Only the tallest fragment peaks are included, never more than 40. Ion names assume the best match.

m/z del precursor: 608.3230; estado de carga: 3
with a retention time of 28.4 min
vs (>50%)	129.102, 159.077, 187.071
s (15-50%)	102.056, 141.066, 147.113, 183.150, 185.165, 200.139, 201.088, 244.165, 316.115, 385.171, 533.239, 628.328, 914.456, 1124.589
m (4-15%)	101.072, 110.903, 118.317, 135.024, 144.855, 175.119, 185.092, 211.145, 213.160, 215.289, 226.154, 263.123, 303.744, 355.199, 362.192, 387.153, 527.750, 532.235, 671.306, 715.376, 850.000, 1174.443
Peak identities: {"147.113": "y1", "244.165": "y2", "628.328": "y6", "914.456": "y9", "1124.589": "y11", "187.071": "b2", "316.115": "b3", "387.153": "b4", "129.102": "y1-18", "226.154": "y2-18", "355.199": "y3-18", "159.077": "a2", "385.171": "internal PSAE", "101.072": "immonium Q", "102.056": "immonium E"}
Possible peptides:
1. GEEAIAKPIAQSPSAEPK: 0.99
Modified residues: none
Molecular formula: C79H131N21O28
Precursor mass error: -0.0 ppm
Explained intensity: 59%
Bond coverage: 8 of 17

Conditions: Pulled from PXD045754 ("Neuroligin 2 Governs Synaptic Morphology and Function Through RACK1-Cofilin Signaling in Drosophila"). The sample was taken from Drosophila melanogaster. Experimental condition: extract: affinity pull-down. Proteins were digested with trypsin. Fragmentation was carried out by HCD, with Q Exactive as the instrument.